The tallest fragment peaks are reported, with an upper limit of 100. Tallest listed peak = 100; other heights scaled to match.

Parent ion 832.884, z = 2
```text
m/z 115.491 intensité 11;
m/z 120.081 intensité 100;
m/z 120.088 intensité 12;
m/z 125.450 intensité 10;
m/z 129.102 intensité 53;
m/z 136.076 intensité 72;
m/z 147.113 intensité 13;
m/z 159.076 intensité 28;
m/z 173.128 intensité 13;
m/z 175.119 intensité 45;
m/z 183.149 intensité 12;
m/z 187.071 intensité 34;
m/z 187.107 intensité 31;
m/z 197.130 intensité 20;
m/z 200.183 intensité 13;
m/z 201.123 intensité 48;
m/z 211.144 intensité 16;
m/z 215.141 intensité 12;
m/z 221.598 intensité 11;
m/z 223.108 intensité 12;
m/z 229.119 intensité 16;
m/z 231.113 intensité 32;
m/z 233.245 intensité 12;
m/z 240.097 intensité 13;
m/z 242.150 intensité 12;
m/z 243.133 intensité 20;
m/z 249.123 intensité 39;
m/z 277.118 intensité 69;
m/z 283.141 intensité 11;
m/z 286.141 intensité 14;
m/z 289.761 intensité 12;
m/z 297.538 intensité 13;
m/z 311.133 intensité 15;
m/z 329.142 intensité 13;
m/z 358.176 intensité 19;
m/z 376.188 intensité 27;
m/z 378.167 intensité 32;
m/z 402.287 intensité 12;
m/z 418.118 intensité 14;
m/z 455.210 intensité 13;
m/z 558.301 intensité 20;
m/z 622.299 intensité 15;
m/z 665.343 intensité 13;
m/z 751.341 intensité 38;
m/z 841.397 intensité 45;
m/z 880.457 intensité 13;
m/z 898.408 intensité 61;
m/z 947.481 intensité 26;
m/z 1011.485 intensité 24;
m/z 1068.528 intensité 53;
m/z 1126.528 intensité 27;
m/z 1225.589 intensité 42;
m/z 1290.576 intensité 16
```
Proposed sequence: EFVYDLFEAATGM(+15.99)R
Certainty: near certain, 99%
Intensity explained: 46% | Bond coverage: 8 of 13 | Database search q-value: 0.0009 | Protein: NAD(P)H-quinone oxidoreductase subunit H, chloroplastic (ndhH, P56753) | Precursor neutral mass: 1663.753 Da | Stretches of unproven order: E1-F2, A9-M13
Matched peaks: 175.119 -> y1, 622.299 -> y6, 751.341 -> y7, 898.408 -> y8, 1011.485 -> y9, 1126.528 -> y10, 277.118 -> b2, 376.188 -> b3, 558.301 -> y6-CH4SO, 1225.589 -> y11-CH4SO, 358.176 -> b3-H2O, 249.123 -> a2, 378.167 -> internal VYD, 120.081 -> imm F, 136.076 -> imm Y

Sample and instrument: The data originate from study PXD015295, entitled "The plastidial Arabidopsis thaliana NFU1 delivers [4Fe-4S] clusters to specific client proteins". This sample is of Arabidopsis thaliana origin. Sample conditions: material: seedlings; time: 14 days; extract: anti-GFP co-immunoprecipitate. enzyme=trypsin. Source instrument: Q Exactive. Processing: isotope clusters collapsed and converted to charge 1; other peaks left as measured.